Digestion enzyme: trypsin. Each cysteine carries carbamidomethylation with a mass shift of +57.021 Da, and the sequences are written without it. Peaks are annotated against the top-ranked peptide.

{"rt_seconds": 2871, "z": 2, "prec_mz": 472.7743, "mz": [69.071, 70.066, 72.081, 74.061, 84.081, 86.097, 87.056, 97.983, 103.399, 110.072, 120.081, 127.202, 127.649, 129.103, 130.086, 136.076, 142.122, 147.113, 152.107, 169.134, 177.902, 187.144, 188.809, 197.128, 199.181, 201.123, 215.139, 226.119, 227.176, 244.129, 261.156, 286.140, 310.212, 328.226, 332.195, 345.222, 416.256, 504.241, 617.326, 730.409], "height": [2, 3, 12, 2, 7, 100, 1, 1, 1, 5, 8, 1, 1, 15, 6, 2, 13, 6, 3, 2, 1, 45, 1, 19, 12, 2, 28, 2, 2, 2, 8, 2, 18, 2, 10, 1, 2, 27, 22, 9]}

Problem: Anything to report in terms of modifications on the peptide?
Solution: No modifications to list.

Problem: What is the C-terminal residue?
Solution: Lysine (K).

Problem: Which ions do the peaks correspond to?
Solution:
* 147.113 = y1
* 261.156 = y2
* 332.195 = y3
* 504.241 = y5
* 617.326 = y6
* 730.409 = y7
* 215.139 = b2
* 328.226 = b3
* 129.103 = y1-H2O
* 130.086 = y1-NH3
* 244.129 = y2-NH3
* 197.128 = b2-H2O
* 310.212 = b3-H2O
* 187.144 = a2
* 199.181 = internal LI-CO
* 227.176 = internal LI
* 286.140 = internal IGD
* 74.061 = T immonium
* 84.081 = K-NH3 immonium
* 86.097 = L/I immonium
* 87.056 = N immonium

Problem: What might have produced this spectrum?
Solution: ITLIGDANK (prob. 0.99)

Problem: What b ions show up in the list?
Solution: b2 and b3.

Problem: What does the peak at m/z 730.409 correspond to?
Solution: The annotation at m/z 730.409 is y7, which stands for the last 7 residues (LIGDANK), charge 1+.

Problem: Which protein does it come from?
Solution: CAG pathogenicity island protein 12 (cagT, P97245, Helicobacter pylori), residues 93 to 101.

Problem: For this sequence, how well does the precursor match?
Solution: That is an error of +0.2 ppm, since the calculated m/z is 472.7742.